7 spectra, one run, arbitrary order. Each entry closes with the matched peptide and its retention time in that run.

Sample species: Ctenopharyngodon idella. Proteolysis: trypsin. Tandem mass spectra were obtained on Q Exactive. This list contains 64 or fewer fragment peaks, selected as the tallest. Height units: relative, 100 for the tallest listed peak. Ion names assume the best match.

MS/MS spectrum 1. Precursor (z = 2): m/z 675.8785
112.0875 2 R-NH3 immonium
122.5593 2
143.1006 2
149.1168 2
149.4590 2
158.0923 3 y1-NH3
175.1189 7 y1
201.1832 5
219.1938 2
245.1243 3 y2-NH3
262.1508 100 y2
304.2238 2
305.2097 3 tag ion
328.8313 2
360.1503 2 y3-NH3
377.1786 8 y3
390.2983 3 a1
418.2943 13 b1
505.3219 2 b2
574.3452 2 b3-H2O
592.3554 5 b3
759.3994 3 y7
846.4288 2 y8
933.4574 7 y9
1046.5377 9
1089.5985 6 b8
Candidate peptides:
#1 [iTRAQ8plex]-LSSPATLN[Deamidated]SR (0.99)
Eluted at 14.6 min

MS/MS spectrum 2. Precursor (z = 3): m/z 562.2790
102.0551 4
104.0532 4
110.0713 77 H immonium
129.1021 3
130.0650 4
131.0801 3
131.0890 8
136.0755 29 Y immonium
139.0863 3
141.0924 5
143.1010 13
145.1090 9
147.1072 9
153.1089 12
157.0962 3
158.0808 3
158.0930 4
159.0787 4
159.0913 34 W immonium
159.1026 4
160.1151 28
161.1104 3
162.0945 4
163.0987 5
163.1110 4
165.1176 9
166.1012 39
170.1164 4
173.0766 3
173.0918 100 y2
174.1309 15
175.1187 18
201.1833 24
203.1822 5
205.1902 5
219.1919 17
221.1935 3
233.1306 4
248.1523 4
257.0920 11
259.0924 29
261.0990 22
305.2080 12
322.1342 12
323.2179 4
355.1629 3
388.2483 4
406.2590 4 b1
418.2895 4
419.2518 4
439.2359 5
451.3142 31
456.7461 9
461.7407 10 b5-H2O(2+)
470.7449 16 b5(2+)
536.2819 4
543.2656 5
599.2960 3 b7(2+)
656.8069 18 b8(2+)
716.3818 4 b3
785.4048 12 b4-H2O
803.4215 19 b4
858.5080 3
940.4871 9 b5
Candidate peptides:
#1 [iTRAQ8plex]-TYFSHWADLSPG (0.99)
Eluted at 50.9 min

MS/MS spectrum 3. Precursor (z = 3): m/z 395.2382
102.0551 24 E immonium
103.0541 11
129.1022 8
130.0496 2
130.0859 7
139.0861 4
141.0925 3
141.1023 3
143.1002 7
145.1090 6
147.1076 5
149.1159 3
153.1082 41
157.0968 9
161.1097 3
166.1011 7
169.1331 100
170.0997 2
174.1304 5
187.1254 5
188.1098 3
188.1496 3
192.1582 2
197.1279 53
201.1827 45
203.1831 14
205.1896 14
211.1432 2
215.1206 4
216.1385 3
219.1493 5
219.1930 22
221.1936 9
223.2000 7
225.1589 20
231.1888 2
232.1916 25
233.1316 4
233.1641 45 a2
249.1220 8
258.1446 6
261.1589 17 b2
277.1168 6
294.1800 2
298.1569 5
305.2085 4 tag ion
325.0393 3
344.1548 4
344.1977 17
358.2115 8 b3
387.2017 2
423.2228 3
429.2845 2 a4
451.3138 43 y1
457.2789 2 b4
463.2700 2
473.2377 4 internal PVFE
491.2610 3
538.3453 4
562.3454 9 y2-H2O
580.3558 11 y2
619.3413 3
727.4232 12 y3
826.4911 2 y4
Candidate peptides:
#1 FLPVFEK[iTRAQ8plex] (0.98)
Eluted at 40.1 min

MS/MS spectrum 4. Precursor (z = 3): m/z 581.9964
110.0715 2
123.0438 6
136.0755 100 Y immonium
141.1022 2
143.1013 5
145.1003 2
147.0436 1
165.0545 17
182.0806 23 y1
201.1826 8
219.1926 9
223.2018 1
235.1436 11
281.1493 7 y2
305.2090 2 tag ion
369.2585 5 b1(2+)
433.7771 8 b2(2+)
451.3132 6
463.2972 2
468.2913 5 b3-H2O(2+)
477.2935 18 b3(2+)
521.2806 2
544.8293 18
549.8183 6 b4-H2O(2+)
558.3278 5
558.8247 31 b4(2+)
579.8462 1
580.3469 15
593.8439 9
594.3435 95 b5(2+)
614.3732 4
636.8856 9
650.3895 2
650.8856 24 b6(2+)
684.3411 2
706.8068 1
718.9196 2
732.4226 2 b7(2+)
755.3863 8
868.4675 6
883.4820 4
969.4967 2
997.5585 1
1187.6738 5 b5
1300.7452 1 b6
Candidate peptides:
#1 [iTRAQ8plex]-K[iTRAQ8plex]ESYAIYVY (0.99)
Eluted at 37.0 min

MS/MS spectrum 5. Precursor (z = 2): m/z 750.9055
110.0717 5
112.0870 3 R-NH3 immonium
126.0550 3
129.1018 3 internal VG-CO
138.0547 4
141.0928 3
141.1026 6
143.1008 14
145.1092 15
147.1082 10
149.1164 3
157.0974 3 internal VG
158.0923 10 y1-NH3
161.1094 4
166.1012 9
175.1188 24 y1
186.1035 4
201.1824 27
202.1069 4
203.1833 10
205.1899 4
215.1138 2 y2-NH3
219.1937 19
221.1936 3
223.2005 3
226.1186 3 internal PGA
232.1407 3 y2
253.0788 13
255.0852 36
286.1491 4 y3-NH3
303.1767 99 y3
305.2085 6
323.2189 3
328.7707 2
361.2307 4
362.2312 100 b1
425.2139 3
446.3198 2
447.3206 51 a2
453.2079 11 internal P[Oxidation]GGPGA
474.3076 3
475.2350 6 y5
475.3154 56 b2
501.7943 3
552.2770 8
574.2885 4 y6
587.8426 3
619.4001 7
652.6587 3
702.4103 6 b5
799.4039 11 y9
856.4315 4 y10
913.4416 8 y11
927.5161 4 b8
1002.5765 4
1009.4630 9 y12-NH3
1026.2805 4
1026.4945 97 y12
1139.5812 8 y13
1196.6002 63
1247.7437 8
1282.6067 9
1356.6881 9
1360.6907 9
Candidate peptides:
#1 [iTRAQ8plex]-GLP[Oxidation]GGPGAVGDAGR (0.90)
Eluted at 13.2 min

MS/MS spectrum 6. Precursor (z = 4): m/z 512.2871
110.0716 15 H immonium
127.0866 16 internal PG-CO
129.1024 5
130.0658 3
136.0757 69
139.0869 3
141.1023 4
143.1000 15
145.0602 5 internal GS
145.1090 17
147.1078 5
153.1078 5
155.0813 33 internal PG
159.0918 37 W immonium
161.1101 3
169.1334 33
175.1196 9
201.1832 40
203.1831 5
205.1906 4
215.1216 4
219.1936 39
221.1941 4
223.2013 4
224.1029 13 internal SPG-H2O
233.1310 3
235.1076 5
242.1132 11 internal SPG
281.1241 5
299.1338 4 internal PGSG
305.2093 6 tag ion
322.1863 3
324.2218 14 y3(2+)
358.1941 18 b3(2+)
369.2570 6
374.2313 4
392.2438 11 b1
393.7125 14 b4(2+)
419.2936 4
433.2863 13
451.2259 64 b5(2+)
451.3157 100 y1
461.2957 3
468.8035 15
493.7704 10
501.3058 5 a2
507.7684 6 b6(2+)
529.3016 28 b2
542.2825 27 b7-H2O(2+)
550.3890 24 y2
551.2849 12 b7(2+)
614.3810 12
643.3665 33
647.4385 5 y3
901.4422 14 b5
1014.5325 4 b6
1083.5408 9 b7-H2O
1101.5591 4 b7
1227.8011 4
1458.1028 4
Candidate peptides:
#1 [iTRAQ8plex]-SHWADLSPGSGPVK[iTRAQ8plex] (0.99)
Eluted at 22.6 min

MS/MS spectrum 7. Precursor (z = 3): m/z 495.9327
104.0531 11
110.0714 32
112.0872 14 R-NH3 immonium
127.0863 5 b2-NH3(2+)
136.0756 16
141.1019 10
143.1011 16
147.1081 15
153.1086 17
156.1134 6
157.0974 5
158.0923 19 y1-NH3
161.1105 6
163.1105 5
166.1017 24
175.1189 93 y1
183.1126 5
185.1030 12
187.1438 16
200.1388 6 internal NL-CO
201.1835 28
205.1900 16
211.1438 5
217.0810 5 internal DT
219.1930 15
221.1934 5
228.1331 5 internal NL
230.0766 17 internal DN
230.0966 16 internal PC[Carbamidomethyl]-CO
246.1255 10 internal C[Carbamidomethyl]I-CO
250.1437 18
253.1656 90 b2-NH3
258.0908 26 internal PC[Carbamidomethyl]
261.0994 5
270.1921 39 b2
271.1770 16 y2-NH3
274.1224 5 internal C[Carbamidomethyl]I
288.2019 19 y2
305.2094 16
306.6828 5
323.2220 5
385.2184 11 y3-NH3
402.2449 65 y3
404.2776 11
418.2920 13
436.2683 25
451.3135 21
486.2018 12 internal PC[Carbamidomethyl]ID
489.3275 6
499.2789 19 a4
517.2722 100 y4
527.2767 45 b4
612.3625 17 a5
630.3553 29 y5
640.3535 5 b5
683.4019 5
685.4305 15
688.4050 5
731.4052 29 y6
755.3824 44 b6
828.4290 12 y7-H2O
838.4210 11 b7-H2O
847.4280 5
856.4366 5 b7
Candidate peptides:
#1 IRPC[Carbamidomethyl]IDTIDNLR (0.99)
Eluted at 24.3 min